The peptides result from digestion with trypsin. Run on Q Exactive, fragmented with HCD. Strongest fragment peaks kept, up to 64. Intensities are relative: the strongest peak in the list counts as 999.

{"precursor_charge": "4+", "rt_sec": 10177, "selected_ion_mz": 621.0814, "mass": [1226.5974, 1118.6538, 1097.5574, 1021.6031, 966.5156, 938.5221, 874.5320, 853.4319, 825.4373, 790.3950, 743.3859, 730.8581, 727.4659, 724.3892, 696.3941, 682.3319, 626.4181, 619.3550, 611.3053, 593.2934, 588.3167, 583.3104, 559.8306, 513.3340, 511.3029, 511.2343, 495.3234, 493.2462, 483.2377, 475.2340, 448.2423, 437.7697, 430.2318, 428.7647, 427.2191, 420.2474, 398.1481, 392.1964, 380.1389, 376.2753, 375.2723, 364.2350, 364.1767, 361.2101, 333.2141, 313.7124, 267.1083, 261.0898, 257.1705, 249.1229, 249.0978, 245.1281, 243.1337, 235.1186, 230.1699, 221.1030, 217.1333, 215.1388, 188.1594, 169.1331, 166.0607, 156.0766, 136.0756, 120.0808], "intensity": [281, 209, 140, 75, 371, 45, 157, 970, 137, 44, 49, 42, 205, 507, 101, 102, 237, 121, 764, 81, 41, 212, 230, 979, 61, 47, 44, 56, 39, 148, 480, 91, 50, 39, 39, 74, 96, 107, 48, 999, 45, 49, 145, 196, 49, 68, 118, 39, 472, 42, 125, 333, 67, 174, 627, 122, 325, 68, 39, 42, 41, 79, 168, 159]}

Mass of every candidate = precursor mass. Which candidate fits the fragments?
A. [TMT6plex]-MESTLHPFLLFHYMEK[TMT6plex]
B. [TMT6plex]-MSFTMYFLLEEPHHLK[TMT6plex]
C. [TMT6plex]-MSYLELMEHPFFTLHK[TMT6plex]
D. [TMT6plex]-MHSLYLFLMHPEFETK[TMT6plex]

Candidate C, [TMT6plex]-MSYLELMEHPFFTLHK[TMT6plex]. Number of matched b and y ions: 2 for A, 5 for B, 23 for C and 2 for D.

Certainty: 0.99
Assignments: {"y1": 376.2753, "y2": 513.3340, "y2^2": 257.1705, "y3": 626.4181, "y3^2": 313.7124, "y4": 727.4659, "y4^2": 364.2350, "y5": 874.5320, "y5^2": 437.7697, "y6": 1021.6031, "y6^2": 511.3029, "y7": 1118.6538, "y7^2": 559.8306, "b1": 361.2101, "b2": 448.2423, "b3": 611.3053, "b4": 724.3892, "b5": 853.4319, "b6": 966.5156, "b7": 1097.5574, "b8": 1226.5974, "b9^2": 682.3319, "b10^2": 730.8581, "y2-H2O": 495.3234, "y5-H2O^2": 428.7647, "y8-H2O^2": 619.3550, "b2-H2O": 430.2318, "b3-H2O": 593.2934, "a1": 333.2141, "a2": 420.2474, "a3": 583.3104, "a4": 696.3941, "a5": 825.4373, "a6": 938.5221, "internal TL": 215.1388, "internal PF-CO": 217.1333, "internal HP": 235.1186, "internal LE": 243.1337, "internal PF": 245.1281, "internal EH-H2O": 249.0978, "internal FT": 249.1229, "internal ME": 261.0898, "internal EH": 267.1083, "internal MEH-H2O": 380.1389, "internal PFF": 392.1964, "internal MEH": 398.1481, "internal PFFT": 493.2462, "internal LMEH": 511.2343, "internal PFFTLH": 743.3859, "imm(F)": 120.0808, "imm(Y)": 136.0756, "cleaved tag": 230.1699}